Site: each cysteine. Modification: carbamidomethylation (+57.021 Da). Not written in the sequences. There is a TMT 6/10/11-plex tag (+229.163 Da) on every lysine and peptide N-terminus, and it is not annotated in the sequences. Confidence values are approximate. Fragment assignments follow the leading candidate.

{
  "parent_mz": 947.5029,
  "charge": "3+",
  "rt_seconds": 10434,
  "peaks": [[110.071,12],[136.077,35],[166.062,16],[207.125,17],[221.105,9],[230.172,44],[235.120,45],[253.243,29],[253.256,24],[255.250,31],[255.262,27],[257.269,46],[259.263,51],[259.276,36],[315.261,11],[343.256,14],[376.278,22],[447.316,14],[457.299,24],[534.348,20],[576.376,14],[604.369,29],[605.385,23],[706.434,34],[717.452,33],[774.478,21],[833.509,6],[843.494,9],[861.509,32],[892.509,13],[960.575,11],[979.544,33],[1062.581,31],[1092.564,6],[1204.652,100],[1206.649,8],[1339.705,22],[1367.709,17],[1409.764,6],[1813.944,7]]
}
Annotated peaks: 376.278: y1 +K, 447.316: y2 +A, 534.348: y3 +S, 605.385: y4 +A, 706.434: y5 +T, 892.509: y6 +W, 979.544: y7 +S, 343.256: b1 +L, 457.299: b2 +N, 604.369: b3 +F, 717.452: b4 +L, 774.478: b5 +G, 861.509: b6 +S, 960.575: b7 +V, 1204.652: b9 +ED, 1367.709: b10 +Y, 1062.581: y8-CH4SO, 843.494: b6-H2O, 315.261: a1, 576.376: a3, 833.509: a6, 207.125: PH-CO internal, 235.120: PH internal, 110.071: immonium H, 136.077: immonium Y, 230.172: whole tag
Call: LNFLGSVEDYIPHM[Oxidation]SWTASAK [0.98]
Formula: C124[13C]8H200N28[15N]2O37S
Calculated mass: 2839.4620 Da
Precursor error: +8.7 ppm
Neutral mass: 2839.487 Da
Residues whose order the peaks leave open: E8-D9, I11-M14

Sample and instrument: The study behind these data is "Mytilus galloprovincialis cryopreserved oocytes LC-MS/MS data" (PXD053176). The sample comes from Mytilus galloprovincialis. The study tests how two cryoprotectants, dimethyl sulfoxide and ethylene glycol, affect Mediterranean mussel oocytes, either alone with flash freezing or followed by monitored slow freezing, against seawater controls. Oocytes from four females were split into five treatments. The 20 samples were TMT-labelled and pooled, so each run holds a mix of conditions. Sample details: material: oocytes; multiplexed conditions: seawater control, DMSO 1.5 M, ethylene glycol 1.5 M, each cryoprotectant with flash freezing or monitored slow freezing; fraction: 8. Proteolytic enzyme: trypsin. Mass spectrometer: LTQ Orbitrap Elite.